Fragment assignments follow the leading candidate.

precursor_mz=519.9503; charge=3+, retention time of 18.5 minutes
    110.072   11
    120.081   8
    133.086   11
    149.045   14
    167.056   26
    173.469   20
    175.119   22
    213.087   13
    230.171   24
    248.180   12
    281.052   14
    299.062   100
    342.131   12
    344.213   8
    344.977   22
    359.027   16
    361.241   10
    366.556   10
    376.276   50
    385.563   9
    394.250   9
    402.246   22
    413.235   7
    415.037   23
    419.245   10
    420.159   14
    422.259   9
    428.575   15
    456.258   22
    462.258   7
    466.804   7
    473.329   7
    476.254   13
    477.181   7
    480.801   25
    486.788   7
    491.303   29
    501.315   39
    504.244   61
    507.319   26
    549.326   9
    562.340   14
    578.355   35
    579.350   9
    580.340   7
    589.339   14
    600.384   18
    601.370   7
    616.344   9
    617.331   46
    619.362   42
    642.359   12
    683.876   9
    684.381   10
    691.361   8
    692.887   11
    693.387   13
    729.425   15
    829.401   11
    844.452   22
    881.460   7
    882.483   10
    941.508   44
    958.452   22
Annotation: 175.119 [y1] | 230.171 [whole tag] | 342.131 [PDE internal] | 344.213 [b1] | 402.246 [y3] | 476.254 [a2] | 501.315 [y4] | 504.244 [b2] | 589.339 [a3] | 600.384 [y5] | 617.331 [b3] | 729.425 [y6] | 829.401 [b5] | 844.452 [y7] | 941.508 [y8] | 958.452 [b6]
Ranked matches: {"(tmt)-NC(cam)LPDEVVVQR": "90%"}
PTMs: a TMT 6/10/11-plex tag on the N-terminus and carbamidomethylation on C2; Molecular formula: C63[13C]4H113N18[15N]O21S; Monoisotopic mass: 1556.8184 Da; Mass error: +6.9 ppm; Matched intensity: 34%; Cleavages seen: 9 of 10; Species: Chlamydomonas reinhardtii; Residues whose order the peaks leave open: V9-Q10

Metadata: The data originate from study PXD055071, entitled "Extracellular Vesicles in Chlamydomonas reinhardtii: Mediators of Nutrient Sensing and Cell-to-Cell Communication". Source species: Chlamydomonas reinhardtii. The peptides result from digestion with trypsin. MS2 spectra: HCD, acquired on Orbitrap Fusion.